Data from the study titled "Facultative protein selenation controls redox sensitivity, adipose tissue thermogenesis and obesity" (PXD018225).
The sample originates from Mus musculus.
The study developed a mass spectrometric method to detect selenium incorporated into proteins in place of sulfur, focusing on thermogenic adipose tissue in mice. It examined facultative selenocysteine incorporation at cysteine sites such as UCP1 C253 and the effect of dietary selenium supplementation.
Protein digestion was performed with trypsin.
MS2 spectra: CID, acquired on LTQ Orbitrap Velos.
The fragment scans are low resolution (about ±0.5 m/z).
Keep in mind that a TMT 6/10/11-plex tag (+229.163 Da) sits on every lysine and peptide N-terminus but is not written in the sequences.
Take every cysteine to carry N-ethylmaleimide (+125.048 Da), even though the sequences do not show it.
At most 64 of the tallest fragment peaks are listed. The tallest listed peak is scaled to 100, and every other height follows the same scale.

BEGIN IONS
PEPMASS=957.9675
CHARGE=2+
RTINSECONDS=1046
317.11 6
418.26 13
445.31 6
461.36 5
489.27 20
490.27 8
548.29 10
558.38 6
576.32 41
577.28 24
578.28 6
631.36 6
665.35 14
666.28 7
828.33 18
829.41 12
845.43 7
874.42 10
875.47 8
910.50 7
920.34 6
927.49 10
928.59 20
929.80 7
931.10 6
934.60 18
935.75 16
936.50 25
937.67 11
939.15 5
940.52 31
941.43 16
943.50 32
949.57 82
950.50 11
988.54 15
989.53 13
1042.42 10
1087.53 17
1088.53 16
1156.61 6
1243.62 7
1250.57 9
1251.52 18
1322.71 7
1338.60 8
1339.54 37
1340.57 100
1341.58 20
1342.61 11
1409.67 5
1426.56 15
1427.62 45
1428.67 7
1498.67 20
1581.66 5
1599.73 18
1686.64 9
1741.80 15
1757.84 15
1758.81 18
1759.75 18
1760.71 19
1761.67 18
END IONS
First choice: STASPSNNVYSGGSMAR
Reliability: 99%
Other possibilities: none in contention
Chemical formula: C75[13C]4H128N23[15N]O29S | Theoretical neutral mass: 1913.9104 Da | Share of listed intensity explained: 28% | Backbone bonds with an ion: 8 of 16
What each peak is: 665.35 y7; 828.33 y8; 927.49 y9; 1339.54 y13; 1426.56 y14; 317.11 b1; 418.26 b2; 489.27 b3; 576.32 b4; 874.42 b7; 988.54 b8; 1087.53 b9; 1250.57 b10; 910.50 y9-17; 1409.67 y14-17; 1581.66 y16-17; 558.38 b4-18; 461.36 a3; 548.29 a4; 490.27 b3+i; 666.28 y7+i; 829.41 y8+i